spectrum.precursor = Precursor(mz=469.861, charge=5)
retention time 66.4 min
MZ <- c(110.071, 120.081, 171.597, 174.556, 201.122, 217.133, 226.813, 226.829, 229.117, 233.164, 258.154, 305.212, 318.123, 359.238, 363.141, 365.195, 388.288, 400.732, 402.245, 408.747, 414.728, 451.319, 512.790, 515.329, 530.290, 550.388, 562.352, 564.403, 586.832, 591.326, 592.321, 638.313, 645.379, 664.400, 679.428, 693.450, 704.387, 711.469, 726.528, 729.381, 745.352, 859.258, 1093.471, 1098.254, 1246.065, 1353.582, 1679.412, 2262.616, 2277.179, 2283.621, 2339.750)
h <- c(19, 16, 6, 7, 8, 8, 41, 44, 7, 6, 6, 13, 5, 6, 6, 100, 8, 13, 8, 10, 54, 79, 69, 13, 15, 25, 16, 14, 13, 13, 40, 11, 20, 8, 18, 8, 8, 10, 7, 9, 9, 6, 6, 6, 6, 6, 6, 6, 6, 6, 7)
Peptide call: [+304.2071]-SAEHVLTMLNEHEVK[+304.2071], very strong
PTMs: a TMTpro tag on the N-terminus and a TMTpro tag on K15
Formula: C90[13C]14H171N23[15N]4O31S
Monoisotopic mass: 2344.2706 Da
Intensity explained: 56%
Fragment ions: H immonium 110.071; internal-EV-CO 201.122; internal-EV 229.117; tag ion 305.212; b4++ 365.195; y4++ 408.747; b5++ 414.728; y1 451.319; b7-H2O++ 512.790; y6++ 530.290; y2 550.388; y7++ 586.832; b3 592.321; y3 679.428; b4 729.381

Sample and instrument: Digest: trypsin. Instrument used: Orbitrap Fusion Lumos.